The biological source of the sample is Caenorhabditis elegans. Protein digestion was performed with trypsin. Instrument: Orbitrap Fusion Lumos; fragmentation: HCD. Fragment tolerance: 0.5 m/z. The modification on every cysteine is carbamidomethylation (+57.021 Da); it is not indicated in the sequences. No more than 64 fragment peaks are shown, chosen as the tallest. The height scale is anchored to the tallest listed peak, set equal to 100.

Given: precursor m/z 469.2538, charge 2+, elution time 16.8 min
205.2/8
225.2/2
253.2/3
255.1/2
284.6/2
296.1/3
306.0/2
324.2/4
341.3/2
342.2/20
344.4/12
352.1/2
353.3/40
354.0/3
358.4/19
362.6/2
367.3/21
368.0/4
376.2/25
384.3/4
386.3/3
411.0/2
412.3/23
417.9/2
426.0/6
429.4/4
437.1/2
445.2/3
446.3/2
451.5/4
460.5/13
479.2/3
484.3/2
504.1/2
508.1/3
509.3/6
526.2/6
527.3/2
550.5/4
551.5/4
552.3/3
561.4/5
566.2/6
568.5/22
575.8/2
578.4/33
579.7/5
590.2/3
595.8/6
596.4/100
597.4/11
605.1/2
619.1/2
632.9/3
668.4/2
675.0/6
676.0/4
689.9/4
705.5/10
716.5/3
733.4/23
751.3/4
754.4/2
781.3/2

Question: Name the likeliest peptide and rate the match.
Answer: RLAAPSHW
Estimated confidence: very strong
Not ruled out: none close

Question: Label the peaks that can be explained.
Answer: 205.2 = y1; 342.2 = y2; 597.4 = y5; 668.4 = y6; 341.3 = b3; 412.3 = b4; 509.3 = b5; 596.4 = b6; 733.4 = b7; 367.3 = b7++; 253.2 = b2-NH3; 578.4 = b6-H2O; 716.5 = b7-NH3; 358.4 = b7-H2O++; 705.5 = a7; 460.5 = prec-H2O++

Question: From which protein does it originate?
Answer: Small ribosomal subunit protein eS4 (rps-4, Q9N3X2), residues 10 to 17.

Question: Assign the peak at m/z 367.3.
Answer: The peak at m/z 367.3 is the ion b7++, which here means the first 7 residues (RLAAPSH), charge 2+.

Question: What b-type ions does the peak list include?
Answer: b3, b4, b5, b6 and b7.

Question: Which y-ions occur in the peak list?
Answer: y1, y2, y5 and y6.